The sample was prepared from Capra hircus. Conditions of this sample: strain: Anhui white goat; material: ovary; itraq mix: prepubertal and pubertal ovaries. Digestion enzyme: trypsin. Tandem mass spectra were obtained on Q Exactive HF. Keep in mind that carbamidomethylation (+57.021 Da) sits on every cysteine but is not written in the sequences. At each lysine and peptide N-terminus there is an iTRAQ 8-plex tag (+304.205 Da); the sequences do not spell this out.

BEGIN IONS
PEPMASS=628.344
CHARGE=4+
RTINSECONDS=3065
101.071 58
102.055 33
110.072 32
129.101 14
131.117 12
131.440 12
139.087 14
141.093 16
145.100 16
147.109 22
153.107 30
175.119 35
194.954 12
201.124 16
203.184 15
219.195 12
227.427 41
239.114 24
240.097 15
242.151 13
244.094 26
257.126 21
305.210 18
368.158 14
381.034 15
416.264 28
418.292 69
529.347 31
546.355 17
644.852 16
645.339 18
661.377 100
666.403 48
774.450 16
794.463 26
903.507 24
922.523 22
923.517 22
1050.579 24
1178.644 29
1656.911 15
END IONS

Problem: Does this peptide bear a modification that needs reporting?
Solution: Modifications to report: none.

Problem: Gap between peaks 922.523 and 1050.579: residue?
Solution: The gap comes to 128.056. The residue that fits is glutamine (Q), residue mass 128.059.

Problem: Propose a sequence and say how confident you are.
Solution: {"LQDLETSLQQQQQHLQLR": "99%"}

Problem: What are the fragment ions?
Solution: y1 (175.119), y3 (416.264), y4 (529.347), y5 (666.403), y6 (794.463), y7 (922.523), y8 (1050.579), y9 (1178.644), b1 (418.292), b2 (546.355), b3 (661.377), b5 (903.507), y10-NH3²⁺ (645.339), SL internal (201.124), LQ internal (242.151), QD internal (244.094), QQ internal (257.126), imm. Q (101.071), imm. E (102.055), imm. H (110.072), whole tag (305.210)

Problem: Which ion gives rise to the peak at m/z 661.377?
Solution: Ion b3 is the peak at m/z 661.377: the first 3 residues (LQD), charge 1+.

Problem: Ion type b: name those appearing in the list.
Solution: b1, b2, b3 and b5.